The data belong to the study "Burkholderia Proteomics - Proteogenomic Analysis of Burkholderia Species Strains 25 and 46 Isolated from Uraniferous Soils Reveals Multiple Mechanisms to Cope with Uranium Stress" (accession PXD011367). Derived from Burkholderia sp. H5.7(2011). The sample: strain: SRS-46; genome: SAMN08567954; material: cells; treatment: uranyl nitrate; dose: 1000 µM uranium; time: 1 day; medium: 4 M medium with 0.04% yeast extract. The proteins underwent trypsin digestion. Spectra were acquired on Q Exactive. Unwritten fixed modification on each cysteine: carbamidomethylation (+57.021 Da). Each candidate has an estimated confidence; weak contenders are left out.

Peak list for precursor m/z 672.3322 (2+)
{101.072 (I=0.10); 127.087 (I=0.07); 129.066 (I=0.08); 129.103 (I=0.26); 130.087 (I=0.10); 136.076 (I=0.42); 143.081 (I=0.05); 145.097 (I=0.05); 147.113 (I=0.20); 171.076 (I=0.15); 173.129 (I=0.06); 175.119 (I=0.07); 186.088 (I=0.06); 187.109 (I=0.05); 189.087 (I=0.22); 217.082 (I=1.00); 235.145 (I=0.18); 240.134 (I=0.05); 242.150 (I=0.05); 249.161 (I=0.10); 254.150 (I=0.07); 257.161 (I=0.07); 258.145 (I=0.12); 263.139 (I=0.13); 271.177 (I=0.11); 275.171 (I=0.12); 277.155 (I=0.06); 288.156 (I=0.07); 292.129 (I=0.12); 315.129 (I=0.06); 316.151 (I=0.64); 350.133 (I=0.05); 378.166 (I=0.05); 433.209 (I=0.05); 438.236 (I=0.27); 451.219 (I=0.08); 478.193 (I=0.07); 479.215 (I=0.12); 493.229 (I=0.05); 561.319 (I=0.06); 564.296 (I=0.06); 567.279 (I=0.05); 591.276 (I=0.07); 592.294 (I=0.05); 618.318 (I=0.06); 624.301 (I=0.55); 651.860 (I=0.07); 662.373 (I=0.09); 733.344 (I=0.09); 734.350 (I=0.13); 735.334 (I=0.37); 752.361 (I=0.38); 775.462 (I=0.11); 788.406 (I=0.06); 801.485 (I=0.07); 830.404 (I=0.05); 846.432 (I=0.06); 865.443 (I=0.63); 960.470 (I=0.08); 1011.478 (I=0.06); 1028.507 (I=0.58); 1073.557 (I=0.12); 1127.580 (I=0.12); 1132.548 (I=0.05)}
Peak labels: 217.08 -> b2; 316.15 -> b3; 865.44 -> y7; 1028.51 -> y8; 624.30 -> y5; 136.08 -> immonium Y; 752.36 -> y6; 735.33 -> y6-17; 438.24 -> y3; 129.10 -> y1-18; 189.09 -> a2; 147.11 -> y1; 235.15 -> int(VY-28); 734.35 -> y6-18; 263.14 -> int(VY); 275.17 -> y2; 292.13 -> int(YQ); 258.15 -> y2-17; 479.22 -> b4; 1127.58 -> y9; 101.07 -> immonium Q; 130.09 -> y1-17; 249.16 -> int(YL-28); 451.22 -> a4; 257.16 -> y2-18; 478.19 -> int(QGEY); 288.16 -> a3; 277.16 -> int(YL); 1011.48 -> y8-17; 315.13 -> int(QGE); 564.30 -> y9^2; 186.09 -> int(QG); 242.15 -> int(LQ); 378.17 -> int(DVY); 567.28 -> y4; 592.29 -> b5; 350.13 -> int(GEY)
Putative IDs:
1. TDVYLQGEYQK - confident, 99%
Monoisotopic mass: 1342.6405 Da
Explained intensity: 80%
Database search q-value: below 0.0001